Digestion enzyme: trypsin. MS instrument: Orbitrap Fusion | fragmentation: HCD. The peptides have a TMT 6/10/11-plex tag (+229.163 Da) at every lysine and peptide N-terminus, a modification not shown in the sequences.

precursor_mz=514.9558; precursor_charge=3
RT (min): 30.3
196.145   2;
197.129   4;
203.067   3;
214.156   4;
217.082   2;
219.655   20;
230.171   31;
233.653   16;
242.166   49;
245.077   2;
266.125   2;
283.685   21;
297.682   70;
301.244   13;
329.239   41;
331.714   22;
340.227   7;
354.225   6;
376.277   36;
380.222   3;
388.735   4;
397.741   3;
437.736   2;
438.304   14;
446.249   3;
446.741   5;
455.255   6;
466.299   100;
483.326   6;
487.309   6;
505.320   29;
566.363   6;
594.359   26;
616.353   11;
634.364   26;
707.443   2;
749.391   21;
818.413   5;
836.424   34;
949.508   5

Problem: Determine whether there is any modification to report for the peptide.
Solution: No reportable modification.

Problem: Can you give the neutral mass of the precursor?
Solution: 1541.846 Da, where the mass equals 3 times (m/z − 1.00728).

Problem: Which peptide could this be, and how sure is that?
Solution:
- VHQLSDEEK (0.99)

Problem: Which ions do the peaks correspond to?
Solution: internal SD = 203.067 | internal DE-CO = 217.082 | intact tag = 230.171 | b2++ = 233.653 | internal DE = 245.077 | internal HQ = 266.125 | b3++ = 297.682 | a1+ = 301.244 | b1+ = 329.239 | b4++ = 354.225 | y1+ = 376.277 | b5-H2O++ = 388.735 | b5++ = 397.741 | a2+ = 438.304 | b6-H2O++ = 446.249 | b6-NH3++ = 446.741 | b6++ = 455.255 | b2+ = 466.299 | y2-H2O+ = 487.309 | y2+ = 505.320 | a3+ = 566.363 | b3+ = 594.359 | y3-H2O+ = 616.353 | y3+ = 634.364 | b4+ = 707.443 | y4+ = 749.391 | y5-H2O+ = 818.413 | y5+ = 836.424 | y6+ = 949.508

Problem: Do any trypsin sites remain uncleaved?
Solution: None.

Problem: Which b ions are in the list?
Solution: b1, b2, b3, b4, b5 and b6.

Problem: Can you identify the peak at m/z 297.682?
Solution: m/z 297.682 is b3++: the first 3 residues (VHQ), charge 2+.

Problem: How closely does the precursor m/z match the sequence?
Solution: Against the calculated m/z of 514.9558, the error is 0.0 ppm.